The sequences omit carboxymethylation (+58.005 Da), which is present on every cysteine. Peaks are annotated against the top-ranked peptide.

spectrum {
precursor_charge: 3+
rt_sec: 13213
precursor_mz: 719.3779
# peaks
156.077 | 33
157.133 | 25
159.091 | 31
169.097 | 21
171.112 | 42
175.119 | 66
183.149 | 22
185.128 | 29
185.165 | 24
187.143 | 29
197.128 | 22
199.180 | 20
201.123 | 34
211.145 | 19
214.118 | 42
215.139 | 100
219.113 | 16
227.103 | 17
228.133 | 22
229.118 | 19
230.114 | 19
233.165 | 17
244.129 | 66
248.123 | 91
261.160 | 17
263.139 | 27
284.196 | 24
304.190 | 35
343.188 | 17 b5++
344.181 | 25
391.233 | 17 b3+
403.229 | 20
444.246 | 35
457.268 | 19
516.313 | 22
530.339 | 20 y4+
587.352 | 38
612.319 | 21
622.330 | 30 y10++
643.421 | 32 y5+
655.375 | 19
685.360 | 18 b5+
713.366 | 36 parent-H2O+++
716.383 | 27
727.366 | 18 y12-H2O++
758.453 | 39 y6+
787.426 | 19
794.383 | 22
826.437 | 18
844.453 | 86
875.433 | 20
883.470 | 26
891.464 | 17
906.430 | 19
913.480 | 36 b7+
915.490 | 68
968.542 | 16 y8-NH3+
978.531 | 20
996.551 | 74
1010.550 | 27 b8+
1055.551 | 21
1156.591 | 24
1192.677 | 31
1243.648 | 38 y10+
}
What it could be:
1) KYVFFLDPCNLDLINRK, 90%
Backbone bonds with an ion: 7 of 16; Residues the ladder does not order: K1-V3, L6-D7, C9-L11, I14-K17

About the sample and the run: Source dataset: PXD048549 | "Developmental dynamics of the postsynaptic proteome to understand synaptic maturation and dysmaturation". Species listed for the study: Callithrix jacchus and Mus musculus. Sample details: health: normal; time: adult; extract: postsynaptic density fraction. Digestion: trypsin. Precursors were fragmented using HCD; instrument: Q Exactive HF-X.